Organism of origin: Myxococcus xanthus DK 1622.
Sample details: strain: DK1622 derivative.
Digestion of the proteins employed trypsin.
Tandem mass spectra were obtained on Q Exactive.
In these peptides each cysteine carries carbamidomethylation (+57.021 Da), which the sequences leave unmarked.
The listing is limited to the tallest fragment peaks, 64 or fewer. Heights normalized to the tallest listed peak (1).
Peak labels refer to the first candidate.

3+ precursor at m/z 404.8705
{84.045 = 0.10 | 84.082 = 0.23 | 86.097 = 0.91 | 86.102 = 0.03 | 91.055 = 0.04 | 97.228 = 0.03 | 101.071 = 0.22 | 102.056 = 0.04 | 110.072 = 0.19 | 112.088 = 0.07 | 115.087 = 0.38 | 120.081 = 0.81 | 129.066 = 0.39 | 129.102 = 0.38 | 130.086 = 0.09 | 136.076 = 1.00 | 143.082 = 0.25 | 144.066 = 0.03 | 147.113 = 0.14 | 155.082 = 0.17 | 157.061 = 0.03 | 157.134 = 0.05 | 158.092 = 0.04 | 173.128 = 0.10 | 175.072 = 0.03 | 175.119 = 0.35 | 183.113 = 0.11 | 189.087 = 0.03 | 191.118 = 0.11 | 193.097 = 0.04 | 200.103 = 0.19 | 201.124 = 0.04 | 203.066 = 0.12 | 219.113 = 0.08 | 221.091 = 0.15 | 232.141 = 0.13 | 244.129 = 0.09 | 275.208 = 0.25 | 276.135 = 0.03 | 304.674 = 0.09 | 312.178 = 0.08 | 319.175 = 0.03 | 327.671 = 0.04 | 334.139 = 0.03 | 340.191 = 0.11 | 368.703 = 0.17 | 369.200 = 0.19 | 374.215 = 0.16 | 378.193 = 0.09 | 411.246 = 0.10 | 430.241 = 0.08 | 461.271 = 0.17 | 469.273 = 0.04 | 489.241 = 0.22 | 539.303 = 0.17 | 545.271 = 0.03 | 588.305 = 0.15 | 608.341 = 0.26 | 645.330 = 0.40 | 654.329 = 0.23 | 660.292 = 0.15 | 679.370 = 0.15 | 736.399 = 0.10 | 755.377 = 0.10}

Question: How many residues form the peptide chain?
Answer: It has 12 residues.

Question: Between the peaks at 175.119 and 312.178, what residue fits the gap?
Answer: Between the peaks lies a gap of 137.059, matching histidine (H), for which the residue mass is 137.059.

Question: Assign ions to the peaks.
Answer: 175.12 y1, 312.18 y2, 411.25 y3, 539.30 y5, 654.33 y6, 327.67 y6++, 755.38 y7, 378.19 y7++, 143.08 b2, 158.09 y1-NH3, 115.09 a2, 86.10 immonium L/I, 110.07 immonium H, 112.09 immonium R-NH3

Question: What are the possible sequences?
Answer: AALSDTDGAVHR, probability 99%

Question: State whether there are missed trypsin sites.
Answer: Missed sites: 0.

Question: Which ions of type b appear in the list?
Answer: b2.

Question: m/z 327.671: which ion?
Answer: The peak at m/z 327.671 is assigned to y6++, which represents the last 6 residues (DGAVHR), charge 2+.

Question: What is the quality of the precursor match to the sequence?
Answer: A theoretical m/z of 404.8704 puts the error at +0.2 ppm.